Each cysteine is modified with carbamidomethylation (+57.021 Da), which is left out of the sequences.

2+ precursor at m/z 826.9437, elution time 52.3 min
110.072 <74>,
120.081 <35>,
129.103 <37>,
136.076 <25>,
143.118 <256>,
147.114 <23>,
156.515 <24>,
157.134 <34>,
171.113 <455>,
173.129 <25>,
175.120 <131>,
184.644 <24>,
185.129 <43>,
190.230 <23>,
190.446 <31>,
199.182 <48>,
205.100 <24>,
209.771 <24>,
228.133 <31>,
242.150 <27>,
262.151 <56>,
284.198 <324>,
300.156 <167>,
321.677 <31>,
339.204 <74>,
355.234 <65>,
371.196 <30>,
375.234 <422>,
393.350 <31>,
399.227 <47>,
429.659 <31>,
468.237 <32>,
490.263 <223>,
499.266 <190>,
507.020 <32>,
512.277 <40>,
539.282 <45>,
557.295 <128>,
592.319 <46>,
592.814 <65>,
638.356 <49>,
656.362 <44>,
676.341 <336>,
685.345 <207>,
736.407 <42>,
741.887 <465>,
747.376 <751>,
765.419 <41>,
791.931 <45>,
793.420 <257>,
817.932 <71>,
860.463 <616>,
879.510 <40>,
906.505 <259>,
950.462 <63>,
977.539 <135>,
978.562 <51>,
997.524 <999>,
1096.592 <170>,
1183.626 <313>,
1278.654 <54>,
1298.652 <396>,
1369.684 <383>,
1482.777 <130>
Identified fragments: [(110.072, "H immonium"), (143.118, "a2"), (157.134, "internal LA-CO"), (171.113, "b2"), (175.120, "y1"), (185.129, "internal LA"), (262.151, "y2"), (284.198, "b3"), (300.156, "internal LAD"), (355.234, "b4"), (375.234, "y3"), (399.227, "internal VLAD"), (490.263, "y4"), (499.266, "y8++"), (539.282, "b6-H2O"), (557.295, "b6"), (592.319, "y10++"), (638.356, "b7-H2O"), (656.362, "b7"), (676.341, "y5"), (685.345, "y12++"), (741.887, "y13++"), (747.376, "y6"), (793.420, "b8"), (817.932, "precursor-H2O++"), (860.463, "y7"), (906.505, "b9"), (977.539, "b10"), (997.524, "y8"), (1096.592, "y9"), (1183.626, "y10"), (1278.654, "b12"), (1298.652, "y11"), (1369.684, "y12"), (1482.777, "y13")]
Match: AVLADSVHLAWDLSR
Probability correct: 0.99
Alternative assignments: nothing close
Modifications: none | Precursor mass error: +2.8 ppm | Bond coverage: 13 of 14 | Source protein: Protein Mis18-beta (OIP5, O43482) | Residues: 85-99 | Observed mass: 1651.873 Da | Residues whose order the peaks leave open: A1-V2

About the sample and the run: Sample source (organism): Homo sapiens. Which fragmentation method? HCD.